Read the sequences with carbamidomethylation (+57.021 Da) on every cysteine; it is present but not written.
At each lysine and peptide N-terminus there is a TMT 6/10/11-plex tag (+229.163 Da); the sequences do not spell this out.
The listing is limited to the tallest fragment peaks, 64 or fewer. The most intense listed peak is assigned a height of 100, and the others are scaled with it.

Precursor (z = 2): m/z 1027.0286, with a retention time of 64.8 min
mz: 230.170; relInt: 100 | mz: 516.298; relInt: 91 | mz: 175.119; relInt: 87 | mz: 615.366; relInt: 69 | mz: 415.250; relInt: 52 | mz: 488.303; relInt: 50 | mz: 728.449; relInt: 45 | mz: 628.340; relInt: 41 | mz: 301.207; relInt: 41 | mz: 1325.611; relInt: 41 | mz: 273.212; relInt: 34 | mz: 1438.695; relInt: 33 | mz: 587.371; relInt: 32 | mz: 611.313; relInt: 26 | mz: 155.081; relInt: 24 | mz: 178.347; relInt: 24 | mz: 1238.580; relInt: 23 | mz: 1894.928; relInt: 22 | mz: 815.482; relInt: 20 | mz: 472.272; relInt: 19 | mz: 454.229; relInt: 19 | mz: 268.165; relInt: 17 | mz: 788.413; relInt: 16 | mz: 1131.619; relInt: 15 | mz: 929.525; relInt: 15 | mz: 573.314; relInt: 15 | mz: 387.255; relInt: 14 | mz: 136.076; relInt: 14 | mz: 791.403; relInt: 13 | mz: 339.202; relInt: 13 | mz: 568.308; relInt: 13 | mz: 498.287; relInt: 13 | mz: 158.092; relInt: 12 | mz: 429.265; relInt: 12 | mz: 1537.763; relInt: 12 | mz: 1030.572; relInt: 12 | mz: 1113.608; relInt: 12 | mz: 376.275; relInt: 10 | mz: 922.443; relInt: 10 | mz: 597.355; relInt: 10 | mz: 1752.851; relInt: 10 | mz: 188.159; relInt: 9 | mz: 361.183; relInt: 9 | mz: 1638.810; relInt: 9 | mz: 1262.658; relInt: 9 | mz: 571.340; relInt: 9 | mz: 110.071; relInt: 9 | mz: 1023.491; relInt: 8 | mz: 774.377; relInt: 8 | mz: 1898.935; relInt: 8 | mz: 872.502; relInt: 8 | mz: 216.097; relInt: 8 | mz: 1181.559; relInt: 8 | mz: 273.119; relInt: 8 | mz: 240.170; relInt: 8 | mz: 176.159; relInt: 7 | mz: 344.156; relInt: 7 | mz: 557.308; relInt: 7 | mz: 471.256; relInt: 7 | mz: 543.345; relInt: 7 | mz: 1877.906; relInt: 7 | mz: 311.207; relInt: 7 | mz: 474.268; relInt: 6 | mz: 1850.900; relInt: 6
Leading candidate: ANTVLSGGTTMYPGIADR
Probability: 0.50
Other candidates: ANTVLSGGTTMYPGLADR, probability 0.50
The sequence fits with Ile and with Leu.
Marked peaks, taking the likeliest candidate: [(136.076, "imm(Y)"), (155.081, "internal PG"), (158.092, "y1-NH3"), (175.119, "y1"), (216.097, "internal NT"), (230.170, "cleaved tag"), (268.165, "internal PGI"), (273.119, "y2-NH3"), (273.212, "a1"), (301.207, "b1"), (339.202, "internal PGIA"), (344.156, "y3-NH3"), (361.183, "y3"), (387.255, "a2"), (415.250, "b2"), (454.229, "internal PGIAD"), (474.268, "y4"), (488.303, "a3"), (498.287, "b3-H2O"), (516.298, "b3"), (587.371, "a4"), (597.355, "b4-H2O"), (611.313, "y6-NH3"), (615.366, "b4"), (628.340, "y6"), (728.449, "b5"), (774.377, "y7-NH3"), (791.403, "y7"), (815.482, "b6"), (872.502, "b7"), (922.443, "y8"), (929.525, "b8"), (1023.491, "y9"), (1030.572, "b9"), (1113.608, "b10-H2O"), (1131.619, "b10"), (1181.559, "y11"), (1238.580, "y12"), (1262.658, "b11"), (1325.611, "y13"), (1438.695, "y14"), (1537.763, "y15"), (1638.810, "y16"), (1752.851, "y17")]

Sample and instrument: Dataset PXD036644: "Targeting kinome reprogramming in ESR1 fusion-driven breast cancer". Species in the dataset: Homo sapiens and Mus musculus. Experimental condition: material: patient-derived xenograft tumor; clinical group: ER-positive breast cancer; fraction: 05. The proteins were cleaved with trypsin. How were the spectra acquired? On LTQ Orbitrap, using HCD.